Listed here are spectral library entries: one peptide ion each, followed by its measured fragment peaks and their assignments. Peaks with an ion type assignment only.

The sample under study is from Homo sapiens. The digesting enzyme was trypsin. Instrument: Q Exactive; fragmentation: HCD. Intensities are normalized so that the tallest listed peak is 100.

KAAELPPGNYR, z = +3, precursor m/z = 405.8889
136.076   10 immonium Y
143.081   4 AA internal
155.081   3 PG internal
158.092   5 y1-NH3
175.119   27 y1
183.113   3 b2-NH3
200.139   3 b2
253.166   5 b3-H2O
269.123   7 PGN internal
271.176   4 b3
272.125   5 AAE internal
303.653   11 y5 2+
314.171   4 AEL internal
321.155   3 y2-NH3
338.183   5 y2
352.179   19 y6 2+
382.208   5 b4-H2O
385.208   4 AAEL internal
400.220   13 b4
452.225   3 y3
485.309   14 a5
492.219   3 y4-NH3
495.293   7 b5-H2O
509.247   23 y4
513.304   40 b5
589.271   8 y5-NH3
606.299   100 y5
703.352   6 y6
Confidence in the match: 0.99

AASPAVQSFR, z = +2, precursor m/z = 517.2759
143.081   37 b2
158.092   16 y1-NH3
175.119   100 y1
230.113   16 b3
238.118   24 ASP-H2O internal
256.128   16 ASP internal
268.165   7 PAV internal
402.722   73 y7 2+
409.219   16 y3
437.232   9 y8-H2O 2+
446.237   9 y8 2+
537.278   40 y4
636.346   64 y5
707.383   56 y6
804.435   65 y7
891.466   17 y8
Confidence in the match: 0.99